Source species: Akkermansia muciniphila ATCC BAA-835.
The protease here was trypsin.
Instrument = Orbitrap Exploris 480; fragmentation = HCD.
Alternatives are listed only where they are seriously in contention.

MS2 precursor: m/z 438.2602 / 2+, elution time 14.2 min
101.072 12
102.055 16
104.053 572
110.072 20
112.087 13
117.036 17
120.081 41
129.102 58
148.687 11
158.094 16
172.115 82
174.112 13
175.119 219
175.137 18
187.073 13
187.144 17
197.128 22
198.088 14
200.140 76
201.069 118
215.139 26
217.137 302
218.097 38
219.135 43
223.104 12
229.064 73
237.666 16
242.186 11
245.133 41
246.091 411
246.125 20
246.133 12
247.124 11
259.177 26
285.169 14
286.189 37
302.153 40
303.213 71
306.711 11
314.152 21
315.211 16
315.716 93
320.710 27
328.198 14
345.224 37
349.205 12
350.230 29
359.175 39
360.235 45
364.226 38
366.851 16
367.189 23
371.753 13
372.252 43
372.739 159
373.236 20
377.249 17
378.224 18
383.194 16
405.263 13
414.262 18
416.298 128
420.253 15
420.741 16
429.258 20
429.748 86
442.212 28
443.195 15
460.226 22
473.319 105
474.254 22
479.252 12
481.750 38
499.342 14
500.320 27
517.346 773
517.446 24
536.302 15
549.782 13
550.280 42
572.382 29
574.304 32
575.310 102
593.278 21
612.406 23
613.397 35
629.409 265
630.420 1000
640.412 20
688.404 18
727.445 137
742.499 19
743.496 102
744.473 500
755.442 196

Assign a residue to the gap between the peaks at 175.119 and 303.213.
Subtraction gives 128.094, which matches the residue mass of lysine (K) (128.095).

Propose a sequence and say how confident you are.
MNITIKR (99%)

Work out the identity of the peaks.
104.053	M immonium
112.087	R-NH3 immonium
158.094	y1-NH3
175.119	y1
187.144	IT-CO internal
197.128	IT-H2O internal
215.139	IT internal
218.097	a2
229.064	b2-NH3
242.186	IK internal
246.091	b2
259.177	y4(2+)
286.189	y2-NH3
303.213	y2
306.711	y5-H2O(2+)
315.716	y5(2+)
359.175	b3
364.226	y6-NH3(2+)
372.739	y6(2+)
416.298	y3
429.258	prec-H2O(2+)
429.748	prec-NH3(2+)
442.212	b4-H2O
443.195	b4-NH3
460.226	b4
500.320	y4-NH3
517.346	y4
613.397	y5-NH3
727.445	y6-NH3
744.473	y6
Probable co-eluting peptide: MIGVIGKR [z=2] - b2 245.133, b3 302.153, y3 360.235, y4 473.319, y6 629.409, y7 742.499